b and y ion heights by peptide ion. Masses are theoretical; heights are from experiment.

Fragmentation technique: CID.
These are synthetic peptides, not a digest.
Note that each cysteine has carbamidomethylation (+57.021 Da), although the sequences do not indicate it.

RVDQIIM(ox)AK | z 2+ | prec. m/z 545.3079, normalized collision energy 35
[218.1499, 265] = y2;
[250.1348, 6] = b4++;
[256.1768, 35] = b2;
[296.1804, 8] = y5++;
[306.6768, 24] = b5++;
[360.2097, 19] = y6++;
[363.2189, 155] = b6++;
[365.1853, 390] = y3;
[371.2037, 904] = b3;
[436.7366, 223] = b7++;
[467.2573, 52] = y8++;
[472.2551, 91] = b8++;
[478.2694, 255] = y4;
[499.2623, 234] = b4;
[591.3535, 54] = y5;
[612.3464, 584] = b5;
[719.4120, 374] = y6;
[725.4304, 999] = b6;
[834.4390, 70] = y7;
[872.4658, 565] = b7;
[933.5074, 40] = y8;
[943.5030, 499] = b8

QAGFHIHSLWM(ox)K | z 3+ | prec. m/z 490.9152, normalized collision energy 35
[147.1128, 24] = y1;
[200.1030, 47] = b2;
[257.1244, 22] = b3;
[271.1295, 36] = b5++;
[294.1482, 44] = y2;
[297.1594, 6] = y4++;
[340.6754, 64] = y5++;
[396.2010, 28] = b7++;
[404.1928, 53] = b4;
[409.2049, 595] = y6++;
[465.7469, 490] = y7++;
[496.2591, 20] = b9++;
[534.2764, 353] = y8++;
[541.2518, 72] = b5;
[589.2987, 40] = b10++;
[593.3116, 144] = y4;
[607.8106, 60] = y9++;
[636.3214, 999] = y10++;
[654.3358, 243] = b6;
[662.8164, 126] = b11++;
[671.8399, 175] = y11++;
[680.3436, 407] = y5;
[791.3947, 2] = b7;
[817.4025, 160] = y6;
[930.4866, 8] = y7;
[991.5108, 2] = b9

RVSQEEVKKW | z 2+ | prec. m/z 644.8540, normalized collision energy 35
[205.0972, 7] = y1;
[256.1768, 5] = b2;
[333.1921, 188] = y2;
[343.2088, 4] = b3;
[365.1799, 3] = b6++;
[409.7240, 1] = y6++;
[414.7141, 4] = b7++;
[461.2871, 53] = y3;
[471.2674, 12] = b4;
[478.7616, 15] = b8++;
[517.2693, 2] = y8++;
[542.8091, 999] = b9++;
[560.3555, 63] = y4;
[566.8035, 404] = y9++;
[600.3100, 61] = b5;
[689.3981, 14] = y5;
[729.3526, 250] = b6;
[818.4407, 3] = y6;
[828.4210, 423] = b7;
[946.4993, 1] = y7;
[956.5160, 684] = b8;
[1033.5312, 6] = y8;
[1084.6110, 10] = b9;
[1132.5997, 4] = y9

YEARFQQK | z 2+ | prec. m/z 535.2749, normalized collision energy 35
[260.6294, 6] = b4++;
[275.1714, 52] = y2;
[293.1132, 181] = b2;
[334.1635, 11] = b5++;
[353.7034, 6] = y5++;
[364.1503, 25] = b3;
[389.2219, 999] = y6++;
[398.1928, 52] = b6++;
[403.2299, 110] = y3;
[453.7432, 156] = y7++;
[462.2221, 54] = b7++;
[520.2514, 246] = b4;
[550.2984, 59] = y4;
[667.3198, 199] = b5;
[706.3995, 64] = y5;
[777.4366, 328] = y6;
[795.3784, 433] = b6;
[906.4792, 58] = y7;
[923.4370, 411] = b7

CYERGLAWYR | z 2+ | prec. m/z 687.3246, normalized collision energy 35
[324.1013, 97] = b2;
[333.6368, 84] = b5++;
[338.1823, 153] = y2;
[383.2057, 22] = y6++;
[390.1789, 44] = b6++;
[453.1439, 170] = b3;
[461.2563, 930] = y7++;
[518.7371, 114] = b8++;
[524.2616, 239] = y3;
[525.7776, 121] = y8++;
[595.2987, 401] = y4;
[600.2687, 233] = b9++;
[607.3093, 247] = y9++;
[609.2449, 448] = b4;
[666.2664, 999] = b5;
[708.3828, 410] = y5;
[765.4042, 762] = y6;
[779.3505, 210] = b6;
[850.3876, 467] = b7;
[921.5054, 74] = y7;
[1036.4669, 629] = b8;
[1050.5480, 55] = y8;
[1199.5303, 615] = b9

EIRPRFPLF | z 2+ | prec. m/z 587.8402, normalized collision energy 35
[166.0863, 2] = y1;
[243.1339, 2] = b2;
[248.6475, 1] = b4++;
[279.1703, 5] = y2;
[326.6981, 27] = b5++;
[376.2231, 23] = y3;
[388.7263, 2] = y6++;
[399.2350, 34] = b3;
[400.2323, 19] = b6++;
[448.7587, 18] = b7++;
[466.7769, 11] = y7++;
[496.2878, 9] = b4;
[505.3007, 55] = b8++;
[523.2915, 999] = y4;
[523.3189, 999] = y8++;
[652.3889, 12] = b5;
[679.3926, 1] = y5;
[776.4454, 107] = y6;
[799.4573, 10] = b6;
[896.5101, 1] = b7;
[932.5465, 1] = y7;
[1009.5942, 8] = b8;
[1045.6305, 1] = y8